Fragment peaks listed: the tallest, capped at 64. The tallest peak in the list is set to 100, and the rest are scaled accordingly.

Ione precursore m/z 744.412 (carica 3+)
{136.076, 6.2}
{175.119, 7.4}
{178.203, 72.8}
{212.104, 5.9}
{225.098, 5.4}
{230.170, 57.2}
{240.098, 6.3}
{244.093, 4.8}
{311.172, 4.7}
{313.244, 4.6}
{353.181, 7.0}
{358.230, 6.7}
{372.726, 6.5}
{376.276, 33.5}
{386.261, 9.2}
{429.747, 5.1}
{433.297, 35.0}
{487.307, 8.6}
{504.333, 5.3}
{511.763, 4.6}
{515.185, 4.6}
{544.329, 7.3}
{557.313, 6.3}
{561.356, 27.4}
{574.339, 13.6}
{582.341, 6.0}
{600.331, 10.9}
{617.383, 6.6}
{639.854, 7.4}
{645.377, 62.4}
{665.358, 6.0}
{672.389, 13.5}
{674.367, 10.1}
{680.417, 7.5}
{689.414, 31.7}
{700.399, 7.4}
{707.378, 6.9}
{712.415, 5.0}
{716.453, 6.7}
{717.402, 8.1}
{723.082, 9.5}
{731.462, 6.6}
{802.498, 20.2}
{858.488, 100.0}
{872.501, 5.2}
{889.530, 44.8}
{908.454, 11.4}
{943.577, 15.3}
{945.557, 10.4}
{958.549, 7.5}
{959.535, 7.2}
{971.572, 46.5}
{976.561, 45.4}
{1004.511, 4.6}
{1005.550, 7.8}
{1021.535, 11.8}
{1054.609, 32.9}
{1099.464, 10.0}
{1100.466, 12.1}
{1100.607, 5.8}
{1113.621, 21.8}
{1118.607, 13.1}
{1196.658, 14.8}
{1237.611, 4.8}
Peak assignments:
376.276	y1 +K(tmt)
433.297	y2 +G
561.356	y3 +Q
689.414	y4 +Q
802.498	y5 +L
889.530	y6 +S
976.561	y7 +S
1113.621	y8 +H
557.313	y8^2
386.261	b2 +(tmt)-GV
487.307	b3 +T
574.339	b4 +S
645.377	b5 +A
858.488	b7 +VN
971.572	b8 +I
1118.607	b9 +M(ox)
544.329	y3-NH3
672.389	y4-NH3
872.501	y6-NH3
958.549	y7-H2O
959.535	y7-NH3
1196.658	y9-CH4SO
1054.609	b9-CH4SO
1100.607	b9-H2O
617.383	a5
943.577	a8
723.082	prec-CH4SO^3
225.098	int HS
230.170	cleaved tag
Peptide: (tmt)-GVTSAVNIM(ox)HSSLQQGK(tmt)
How sure: near certain, 99%
Chemical formula: C89[13C]8H165N25[15N]2O30S; Calculated mass: 2230.2145 Da; Share of listed intensity explained: 69%; Bond coverage: 14 of 16; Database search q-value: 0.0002; Protein: Conserved oligomeric Golgi complex subunit 4 (Cog4, Q8R1U1); Taxon: Mus musculus; Order not fixed by the main ion series: G1-V2, V6-N7

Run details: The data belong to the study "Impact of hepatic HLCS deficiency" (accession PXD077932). Sample: Mus musculus. Recorded for this sample: run type: fraction series; material: liver; genotype: Hlcs floxed; time: 24 h fasted; tmt mix: eGFP-injected control and iCre-injected Hlcs liver knockout; fraction: 6. Proteolysis was carried out with trypsin. The instrument in this experiment was Orbitrap Fusion Lumos; ions were fragmented by HCD.